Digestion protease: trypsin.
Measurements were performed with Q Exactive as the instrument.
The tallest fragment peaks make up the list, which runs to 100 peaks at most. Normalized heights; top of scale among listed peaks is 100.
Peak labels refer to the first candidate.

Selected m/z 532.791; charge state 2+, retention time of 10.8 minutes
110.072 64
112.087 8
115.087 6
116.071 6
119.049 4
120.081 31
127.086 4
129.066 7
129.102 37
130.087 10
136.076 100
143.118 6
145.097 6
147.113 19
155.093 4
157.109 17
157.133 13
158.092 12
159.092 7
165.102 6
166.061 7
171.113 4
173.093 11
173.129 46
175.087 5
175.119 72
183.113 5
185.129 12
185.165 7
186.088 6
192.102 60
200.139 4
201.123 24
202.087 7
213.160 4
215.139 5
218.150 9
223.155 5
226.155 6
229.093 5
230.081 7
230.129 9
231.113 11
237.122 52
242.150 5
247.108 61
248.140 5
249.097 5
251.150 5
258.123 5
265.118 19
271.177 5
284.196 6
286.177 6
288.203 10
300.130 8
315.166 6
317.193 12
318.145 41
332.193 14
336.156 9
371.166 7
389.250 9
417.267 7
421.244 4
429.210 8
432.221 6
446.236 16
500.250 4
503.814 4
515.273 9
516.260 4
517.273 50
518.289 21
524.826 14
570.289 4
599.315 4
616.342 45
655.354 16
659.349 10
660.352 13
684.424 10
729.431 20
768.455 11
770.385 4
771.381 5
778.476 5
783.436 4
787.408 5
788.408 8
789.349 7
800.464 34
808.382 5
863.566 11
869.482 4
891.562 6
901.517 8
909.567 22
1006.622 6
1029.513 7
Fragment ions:
y1-H2O	129.10
y1-NH3	130.09
imm Y	136.08
y1	147.11
y2-H2O	200.14
y2-NH3	201.12
y2	218.15
a2	237.12
b2-H2O	247.11
b2	265.12
internal ALV	284.20
internal TAL	286.18
internal ANN	300.13
y3-NH3	315.17
b3-H2O	318.15
y3	332.19
b3	336.16
internal ANNA	371.17
y4-NH3	429.21
y4	446.24
y5-NH3	500.25
y5	517.27
y6-NH3	599.32
y6	616.34
y7	729.43
y8-NH3	783.44
y8	800.46
y9	901.52
Suggested sequence: YTALVANNAK
Probability correct: 99%
Modified residues: none; Molecular formula: C47H77N13O15; Backbone bonds with an ion: 9 of 9; Neutral mass: 1063.567 Da; Residues the ladder does not order: none